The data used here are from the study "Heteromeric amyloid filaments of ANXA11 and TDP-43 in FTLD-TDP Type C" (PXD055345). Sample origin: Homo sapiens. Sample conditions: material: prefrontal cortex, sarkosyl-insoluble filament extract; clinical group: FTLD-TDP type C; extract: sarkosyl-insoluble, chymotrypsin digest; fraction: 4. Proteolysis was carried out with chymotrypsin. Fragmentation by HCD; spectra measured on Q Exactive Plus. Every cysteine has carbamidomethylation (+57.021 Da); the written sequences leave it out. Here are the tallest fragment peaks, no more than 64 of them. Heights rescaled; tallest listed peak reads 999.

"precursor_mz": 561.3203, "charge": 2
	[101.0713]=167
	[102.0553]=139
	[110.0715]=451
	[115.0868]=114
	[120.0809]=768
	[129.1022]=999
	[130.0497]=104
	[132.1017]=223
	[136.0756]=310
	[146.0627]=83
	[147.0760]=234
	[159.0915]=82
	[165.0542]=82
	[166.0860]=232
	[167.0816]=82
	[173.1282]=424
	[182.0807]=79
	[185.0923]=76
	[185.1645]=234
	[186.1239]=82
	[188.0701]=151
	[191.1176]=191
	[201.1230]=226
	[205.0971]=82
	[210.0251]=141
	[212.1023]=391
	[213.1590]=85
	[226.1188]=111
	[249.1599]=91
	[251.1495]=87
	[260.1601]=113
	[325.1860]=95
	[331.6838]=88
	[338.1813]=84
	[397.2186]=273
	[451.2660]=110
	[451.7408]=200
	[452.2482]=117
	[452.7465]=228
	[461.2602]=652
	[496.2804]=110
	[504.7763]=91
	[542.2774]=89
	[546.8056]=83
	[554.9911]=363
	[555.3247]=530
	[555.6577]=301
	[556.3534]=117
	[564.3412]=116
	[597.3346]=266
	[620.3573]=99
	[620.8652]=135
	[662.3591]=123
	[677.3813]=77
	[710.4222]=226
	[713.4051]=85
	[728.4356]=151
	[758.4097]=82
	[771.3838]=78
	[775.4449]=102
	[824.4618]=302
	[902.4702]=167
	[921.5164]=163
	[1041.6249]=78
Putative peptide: ISPNITVHLQ (0.99)
Precursor error: +1.8 ppm
Explained intensity: 35%
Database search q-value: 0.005
Organism: Homo sapiens
Precursor neutral mass: 1120.626 Da
Termini: one end was not made by the enzyme
Order not fixed by the main ion series: T6-V7
Fragment ions: immonium Q = 101.0713, immonium H = 110.0715, y1-NH3 = 130.0497, y1 = 147.0760, a2 = 173.1282, b2 = 201.1230, y2 = 260.1601, int(PNI) = 325.1860, int(TVH) = 338.1813, y3 = 397.2186, int(ITVH) = 451.2660, y8-NH3^2+ = 452.7465, y8^2+ = 461.2602, y9^2+ = 504.7763, y5 = 597.3346, int(PNITVH) = 662.3591, y6 = 710.4222, y7 = 824.4618, y8 = 921.5164